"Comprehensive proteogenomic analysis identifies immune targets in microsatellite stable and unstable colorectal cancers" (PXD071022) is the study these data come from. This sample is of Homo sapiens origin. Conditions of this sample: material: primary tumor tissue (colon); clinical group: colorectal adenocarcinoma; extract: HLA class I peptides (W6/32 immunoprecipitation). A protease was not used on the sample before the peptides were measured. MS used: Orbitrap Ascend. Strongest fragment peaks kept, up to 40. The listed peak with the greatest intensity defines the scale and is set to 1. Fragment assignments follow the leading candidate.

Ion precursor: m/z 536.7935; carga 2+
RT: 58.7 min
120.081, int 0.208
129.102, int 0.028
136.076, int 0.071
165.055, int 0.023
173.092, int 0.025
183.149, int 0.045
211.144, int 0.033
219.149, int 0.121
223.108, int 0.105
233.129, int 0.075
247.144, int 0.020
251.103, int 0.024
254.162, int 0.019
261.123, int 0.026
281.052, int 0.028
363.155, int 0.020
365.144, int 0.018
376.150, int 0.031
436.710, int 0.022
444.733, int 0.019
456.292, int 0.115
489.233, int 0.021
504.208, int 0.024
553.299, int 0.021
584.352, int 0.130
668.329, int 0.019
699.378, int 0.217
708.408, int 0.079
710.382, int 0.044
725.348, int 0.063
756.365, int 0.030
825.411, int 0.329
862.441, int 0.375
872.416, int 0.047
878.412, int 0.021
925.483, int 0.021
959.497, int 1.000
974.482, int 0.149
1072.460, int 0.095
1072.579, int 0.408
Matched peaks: 456.292: y4 | 584.352: y5 +Q | 699.378: y6 +D | 862.441: y7 +Y | 959.497: y8 +P | 211.144: b2 +LP | 489.233: b4 +YD | 183.149: a2 | 1072.579: p | 233.129: int PY-CO | 261.123: int PY | 376.150: int PYD | 504.208: int PYDQ | 136.076: imm Y
Putative peptide: LPYDQPLRA
Probability correct: 99%
Molecular formula: C49H77N13O14; Calculated mass: 1071.5713 Da; Precursor mass error: +1.1 ppm; Cleavages seen: 5 of 8; Protein: Probable serine carboxypeptidase CPVL (CPVL, Q9H3G5); Stretches of unproven order: P6-A9